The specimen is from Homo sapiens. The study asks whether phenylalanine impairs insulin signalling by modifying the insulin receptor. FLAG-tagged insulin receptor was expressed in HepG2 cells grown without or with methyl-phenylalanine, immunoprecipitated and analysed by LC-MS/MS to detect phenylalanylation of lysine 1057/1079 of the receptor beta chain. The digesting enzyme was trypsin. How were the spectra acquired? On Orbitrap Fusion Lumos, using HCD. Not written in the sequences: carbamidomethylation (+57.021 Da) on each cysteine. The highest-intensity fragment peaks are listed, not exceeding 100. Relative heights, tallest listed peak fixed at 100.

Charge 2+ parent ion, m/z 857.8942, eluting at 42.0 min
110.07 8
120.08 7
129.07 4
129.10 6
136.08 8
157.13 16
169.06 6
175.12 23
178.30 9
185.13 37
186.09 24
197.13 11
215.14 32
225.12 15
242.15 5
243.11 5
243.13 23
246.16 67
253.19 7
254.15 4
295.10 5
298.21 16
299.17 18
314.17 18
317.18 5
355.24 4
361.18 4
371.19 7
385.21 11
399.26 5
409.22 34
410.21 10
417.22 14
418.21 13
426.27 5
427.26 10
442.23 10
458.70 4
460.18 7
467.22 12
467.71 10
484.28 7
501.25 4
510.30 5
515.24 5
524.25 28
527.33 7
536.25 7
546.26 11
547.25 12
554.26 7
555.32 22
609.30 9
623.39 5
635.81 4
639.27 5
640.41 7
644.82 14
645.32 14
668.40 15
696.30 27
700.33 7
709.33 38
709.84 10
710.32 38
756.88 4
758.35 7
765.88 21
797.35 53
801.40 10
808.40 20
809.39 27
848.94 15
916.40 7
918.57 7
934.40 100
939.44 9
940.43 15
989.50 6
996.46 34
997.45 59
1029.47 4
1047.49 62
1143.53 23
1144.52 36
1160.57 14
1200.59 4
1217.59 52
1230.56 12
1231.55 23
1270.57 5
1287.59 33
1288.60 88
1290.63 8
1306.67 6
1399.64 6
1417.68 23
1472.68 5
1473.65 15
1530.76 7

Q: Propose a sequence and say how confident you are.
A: ELGQGSFGMVYEGNAR
Confidence: fairly high, 90%
Other contenders: none in contention

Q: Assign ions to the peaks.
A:
- immonium F, 120.08
- immonium Y, 136.08
- y1, 175.12
- a2, 215.14
- b2-H2O, 225.12
- int GQG, 243.11
- b2, 243.13
- y2, 246.16
- int LGQ, 299.17
- y4, 417.22
- b5-H2O, 467.22
- y5, 546.26
- b6-H2O, 554.26
- y6, 709.33
- b8-H2O, 758.35
- y7, 808.40
- y8, 939.44
- y9, 996.46
- y10, 1143.53
- y11, 1230.56
- y12-NH3, 1270.57
- y12, 1287.59
- y14, 1472.68

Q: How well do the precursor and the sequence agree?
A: Taking 857.8963 as the calculated m/z, the error equals -2.5 ppm.